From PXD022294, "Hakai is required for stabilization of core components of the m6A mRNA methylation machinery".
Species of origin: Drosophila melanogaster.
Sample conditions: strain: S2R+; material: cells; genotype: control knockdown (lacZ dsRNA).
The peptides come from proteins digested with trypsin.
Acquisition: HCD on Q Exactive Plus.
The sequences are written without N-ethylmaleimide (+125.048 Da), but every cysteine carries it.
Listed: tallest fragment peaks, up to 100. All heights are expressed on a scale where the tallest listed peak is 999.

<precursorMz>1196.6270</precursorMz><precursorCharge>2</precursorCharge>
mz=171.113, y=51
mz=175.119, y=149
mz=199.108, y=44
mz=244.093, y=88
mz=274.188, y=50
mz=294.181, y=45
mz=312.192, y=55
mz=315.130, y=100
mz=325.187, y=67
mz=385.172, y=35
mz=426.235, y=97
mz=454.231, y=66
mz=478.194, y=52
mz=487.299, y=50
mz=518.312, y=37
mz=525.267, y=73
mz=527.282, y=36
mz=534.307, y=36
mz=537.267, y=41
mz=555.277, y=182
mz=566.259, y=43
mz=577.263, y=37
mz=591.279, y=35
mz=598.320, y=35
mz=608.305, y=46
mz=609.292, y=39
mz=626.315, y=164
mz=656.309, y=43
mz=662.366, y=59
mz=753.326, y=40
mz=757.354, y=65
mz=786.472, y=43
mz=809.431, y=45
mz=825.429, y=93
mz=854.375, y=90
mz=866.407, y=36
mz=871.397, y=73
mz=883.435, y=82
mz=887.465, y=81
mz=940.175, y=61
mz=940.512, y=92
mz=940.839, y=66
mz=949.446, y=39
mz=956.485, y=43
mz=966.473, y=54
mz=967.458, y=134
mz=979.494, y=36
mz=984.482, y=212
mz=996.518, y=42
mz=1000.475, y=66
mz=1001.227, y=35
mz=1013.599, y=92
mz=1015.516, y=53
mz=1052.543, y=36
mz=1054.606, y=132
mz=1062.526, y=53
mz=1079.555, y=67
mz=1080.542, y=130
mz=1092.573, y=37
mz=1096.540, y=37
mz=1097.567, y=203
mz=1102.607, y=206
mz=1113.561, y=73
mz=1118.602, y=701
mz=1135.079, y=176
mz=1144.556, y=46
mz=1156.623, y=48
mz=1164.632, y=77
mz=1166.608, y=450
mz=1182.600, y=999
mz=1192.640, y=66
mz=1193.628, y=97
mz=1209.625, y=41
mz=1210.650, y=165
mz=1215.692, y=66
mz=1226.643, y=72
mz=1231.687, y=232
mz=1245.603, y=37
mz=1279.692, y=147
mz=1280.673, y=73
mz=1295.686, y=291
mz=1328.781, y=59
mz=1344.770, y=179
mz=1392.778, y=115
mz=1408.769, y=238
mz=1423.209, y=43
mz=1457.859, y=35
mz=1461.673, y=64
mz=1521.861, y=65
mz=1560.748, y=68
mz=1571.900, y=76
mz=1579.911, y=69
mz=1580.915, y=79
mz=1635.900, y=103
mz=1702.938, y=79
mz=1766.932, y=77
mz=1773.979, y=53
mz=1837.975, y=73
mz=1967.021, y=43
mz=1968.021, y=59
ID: TPLNEAMNLLLPM(+15.99)IYQLM(+15.99)VR
P(correct): 0.99
Molecular formula: C106H178N26O30S3 | Calculated mass: 2391.2364 Da | Mass error: +1.3 ppm | Matched intensity: 65% | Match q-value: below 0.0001 | Source protein: GH01576p (msk, Q86NK4) | Protein positions: 170-189 | Organism: Drosophila melanogaster | Observed mass: 2391.239 Da | Stretches of unproven order: T1-P2, P12-I14, L17-M18
Labelled peaks: a2 (171.113); y1 (175.119); b2 (199.108); internal NE (244.093); y2 (274.188); b3-H2O (294.181); b3 (312.192); internal NEA (315.130); internal PLN (325.187); b4 (426.235); internal PLNE (454.231); internal PLNEA (525.267); a5 (527.282); y4 (534.307); b5-H2O (537.267); b5 (555.277); a6 (598.320); b6-H2O (608.305); b6-NH3 (609.292); b6 (626.315); internal PLNEAM (656.309); y5 (662.366); b7 (757.354); y6 (825.429); b8-NH3 (854.375); b8 (871.397); a9 (956.485); b9-H2O (966.473); b9-NH3 (967.458); b9 (984.482); b10-H2O (1079.555); b10-NH3 (1080.542); b10 (1097.567); y9-CH4SO (1118.602); precursor-CH4SO^2 (1164.632); y9 (1182.600); b11-H2O (1192.640); b11-NH3 (1193.628); b11 (1210.650); y10-CH4SO (1231.687); y10 (1295.686); y11-CH4SO (1344.770); y11 (1408.769); y12-CH4SO (1457.859); y12 (1521.861); y13-CH4SO (1571.900); y13 (1635.900); y14-CH4SO (1702.938); y14 (1766.932); y15-CH4SO (1773.979); y15 (1837.975); y16 (1967.021); y16 iso1 (1968.021)